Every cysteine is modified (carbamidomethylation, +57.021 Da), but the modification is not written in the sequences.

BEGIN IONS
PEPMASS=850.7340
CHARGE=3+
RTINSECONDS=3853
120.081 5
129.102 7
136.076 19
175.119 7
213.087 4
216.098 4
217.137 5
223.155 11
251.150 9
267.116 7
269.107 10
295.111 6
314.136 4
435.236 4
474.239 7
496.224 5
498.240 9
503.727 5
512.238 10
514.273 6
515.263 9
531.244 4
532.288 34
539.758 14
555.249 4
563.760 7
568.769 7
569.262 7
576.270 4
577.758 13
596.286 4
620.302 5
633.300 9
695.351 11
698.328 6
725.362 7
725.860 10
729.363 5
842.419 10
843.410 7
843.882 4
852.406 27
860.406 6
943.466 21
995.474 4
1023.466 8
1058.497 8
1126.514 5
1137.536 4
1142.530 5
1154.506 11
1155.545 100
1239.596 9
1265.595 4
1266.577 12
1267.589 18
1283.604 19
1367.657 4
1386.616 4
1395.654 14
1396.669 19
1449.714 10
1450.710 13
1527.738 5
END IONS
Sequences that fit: {"RGGKDSQMYMIQPDTFYPPYR": "very high, 99%"}
Elemental formula: C114H168N30O33S2; Mass error: -1.2 ppm; Explained intensity: 69%; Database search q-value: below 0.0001; Protein: Fibrinogen beta chain (fgb, A0A8C4DSN1); Protein's organism: Dicentrarchus labrax; Residues the ladder does not order: R1-D5, S6-Q7, P19-Y20
Labelled peaks:
175.119,y1
435.236,y3
532.288,y4
695.351,y5
842.419,y6
943.466,y7
1058.497,y8
1155.545,y9
1283.604,y10
1527.738,y12
514.273,b5
729.363,b7
860.406,b8
1023.466,b9
512.238,b9++
1154.506,b10
577.758,b10++
1267.589,b11
1395.654,b12
698.328,b12++
515.263,y4-NH3
1137.536,y9-H2O
1265.595,y10-H2O
1266.577,y10-NH3
633.300,y10-H2O++
503.727,b9-NH3++
995.474,a9
1126.514,a10
1239.596,a11
1367.657,a12
213.087,int(PD)
216.098,int(SQ)
267.116,int(MY-CO)
295.111,int(MY)
314.136,int(PDT)
120.081,F immonium
136.076,Y immonium
1396.669,b12 isotope

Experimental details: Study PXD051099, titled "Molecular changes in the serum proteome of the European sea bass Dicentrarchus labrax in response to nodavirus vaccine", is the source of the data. Sample: Dicentrarchus labrax. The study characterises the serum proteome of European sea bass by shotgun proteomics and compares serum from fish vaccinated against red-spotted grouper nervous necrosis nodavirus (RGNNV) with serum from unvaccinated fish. Conditions of this sample: material: blood serum. Proteins were digested with trypsin. The peptides were measured on Orbitrap Exploris 480.